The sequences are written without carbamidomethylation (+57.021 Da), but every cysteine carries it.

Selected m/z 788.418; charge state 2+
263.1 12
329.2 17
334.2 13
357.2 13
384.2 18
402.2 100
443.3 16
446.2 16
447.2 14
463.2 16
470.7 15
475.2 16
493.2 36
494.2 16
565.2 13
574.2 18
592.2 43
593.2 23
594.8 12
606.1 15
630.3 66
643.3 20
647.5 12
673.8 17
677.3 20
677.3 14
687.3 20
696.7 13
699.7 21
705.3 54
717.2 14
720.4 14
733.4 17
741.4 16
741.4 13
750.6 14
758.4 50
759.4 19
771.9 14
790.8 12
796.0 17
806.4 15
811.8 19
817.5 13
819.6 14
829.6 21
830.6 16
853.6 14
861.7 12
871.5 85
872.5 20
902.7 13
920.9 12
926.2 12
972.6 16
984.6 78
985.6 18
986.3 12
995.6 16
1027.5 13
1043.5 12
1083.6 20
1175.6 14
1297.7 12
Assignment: TEFDVIIQEVPSAK (high)
Mods: none; Formula: C71H114N16O24; Theoretical neutral mass: 1574.8192 Da; Backbone bonds with an ion: 6 of 13; Source protein: Large ribosomal subunit protein bL12c (rpl12, P31915); Residues: 62-75; Neutral mass: 1574.821 Da; Residues the ladder does not order: T1-D4, E9-V10, P11-K14
Annotation:
402.2  y4+
871.5  y8+
984.6  y9+
630.3  y6+
705.3  b6+
758.4  y7+
592.2  b5+
493.2  b4+
687.3  b6-H2O+
677.3  a6+
1083.6  y10+
872.5  y8+ iso1
759.4  y7+ iso1
985.6  y9+ iso1
574.2  b5-H2O+
384.2  y4-H2O+
475.2  b4-H2O+
494.2  b4+ iso1
741.4  y7-NH3+

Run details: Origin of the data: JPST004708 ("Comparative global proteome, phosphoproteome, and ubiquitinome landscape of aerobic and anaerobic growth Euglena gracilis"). Taxon: Euglena gracilis. Proteolytic enzyme: trypsin. Low-resolution MS/MS; allow 0.5 m/z on fragment masses.